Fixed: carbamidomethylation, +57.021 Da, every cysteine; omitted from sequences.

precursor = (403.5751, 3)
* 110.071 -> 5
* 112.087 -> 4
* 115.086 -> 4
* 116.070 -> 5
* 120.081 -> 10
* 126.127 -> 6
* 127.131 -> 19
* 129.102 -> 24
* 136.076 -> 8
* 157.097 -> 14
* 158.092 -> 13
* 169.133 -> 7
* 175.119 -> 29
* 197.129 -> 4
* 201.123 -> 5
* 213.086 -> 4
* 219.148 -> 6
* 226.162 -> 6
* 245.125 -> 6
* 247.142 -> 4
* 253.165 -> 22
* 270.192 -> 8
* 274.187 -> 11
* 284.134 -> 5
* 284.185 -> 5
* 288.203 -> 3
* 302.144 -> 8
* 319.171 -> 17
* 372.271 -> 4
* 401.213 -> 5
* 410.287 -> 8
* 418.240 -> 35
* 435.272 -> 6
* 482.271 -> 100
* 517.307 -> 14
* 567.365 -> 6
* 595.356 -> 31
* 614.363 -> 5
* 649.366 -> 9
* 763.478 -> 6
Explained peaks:
* 175.12 = y1 +R
* 319.17 = y3 +GS
* 418.24 = y4 +V
* 517.31 = y5 +V
* 614.36 = y6 +P
* 270.19 = b2 +LR
* 482.27 = b4 +PD
* 595.36 = b5 +L
* 158.09 = y1-NH3
* 245.13 = y2-NH3
* 302.14 = y3-NH3
* 401.21 = y4-NH3
* 253.17 = b2-NH3
* 129.10 = int(VG-CO)
* 157.10 = int(VG)
* 169.13 = int(PV-CO)
* 197.13 = int(PV)
* 213.09 = int(PD)
* 112.09 = imm. R-NH3
Leading candidate: LRPDLPVVGSR
Assignment confidence: 0.99
Elemental formula: C53H93N17O15
Monoisotopic mass: 1207.7037 Da
Cleavages seen: 7 of 10
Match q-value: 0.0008
Protein's organism: Actinosynnema pretiosum
Order taken from the database: L1-R2, P3-D4, G9-S10

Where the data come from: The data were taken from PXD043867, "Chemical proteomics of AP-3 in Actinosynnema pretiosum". Species: Actinosynnema pretiosum. Conditions of this sample: strain: ATCC 31280; material: mycelium cell lysate; genotype: wild type; extract: photoaffinity probe pull-down, streptavidin enrichment; tmt mix: dead-YNE control probe (126) and QG-YNE AP-3 probe (127). Cleavage enzyme: trypsin. Acquisition: HCD on Orbitrap Fusion Lumos.